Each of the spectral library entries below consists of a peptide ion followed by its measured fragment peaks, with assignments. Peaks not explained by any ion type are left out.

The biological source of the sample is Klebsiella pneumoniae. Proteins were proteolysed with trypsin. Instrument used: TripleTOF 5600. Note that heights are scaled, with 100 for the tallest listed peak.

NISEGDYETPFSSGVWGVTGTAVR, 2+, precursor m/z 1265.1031
(1520.790,100) y15+; (946.505,40) y9+; (760.427,30) y8+;
(200.139,28) a2+; (604.345,20) y6+; (175.119,18) y1+;
(1621.824,18) y16+; (1276.658,17) y13+; (1102.589,16) y11+;
(1750.872,15) y17+; (228.135,14) b2+; (1189.654,14) y12+;
(503.295,9) y5+; (389.129,8) int SEGD; (274.186,5) y2+;
(201.123,4) int IS; (183.114,3) int IS-H2O
Conf.: 99%